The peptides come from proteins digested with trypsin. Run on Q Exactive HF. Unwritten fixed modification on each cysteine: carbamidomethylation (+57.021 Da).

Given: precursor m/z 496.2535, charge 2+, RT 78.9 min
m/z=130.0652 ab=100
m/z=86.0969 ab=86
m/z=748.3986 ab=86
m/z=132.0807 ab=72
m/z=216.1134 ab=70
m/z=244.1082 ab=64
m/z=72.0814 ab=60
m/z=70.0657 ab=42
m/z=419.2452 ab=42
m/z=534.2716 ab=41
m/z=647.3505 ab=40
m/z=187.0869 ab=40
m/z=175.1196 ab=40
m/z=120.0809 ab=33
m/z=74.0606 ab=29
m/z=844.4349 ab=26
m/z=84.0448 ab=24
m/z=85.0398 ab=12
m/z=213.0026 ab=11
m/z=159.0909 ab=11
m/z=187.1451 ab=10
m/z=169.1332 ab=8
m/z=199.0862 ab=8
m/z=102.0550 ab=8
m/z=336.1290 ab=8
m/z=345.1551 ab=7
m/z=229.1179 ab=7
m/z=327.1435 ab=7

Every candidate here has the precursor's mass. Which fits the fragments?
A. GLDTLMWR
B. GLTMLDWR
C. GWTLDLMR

Choice C, GWTLDLMR.

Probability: 99%
Assignments: L/I immonium at 86.0969, y6+ at 748.3986, a2+ at 216.1134, b2+ at 244.1082, y3+ at 419.2452, y4+ at 534.2716, y5+ at 647.3505, y1+ at 175.1196, T immonium at 74.0606, W immonium at 159.0909, b3+ at 345.1551, internal-LD at 229.1179, b3-H2O+ at 327.1435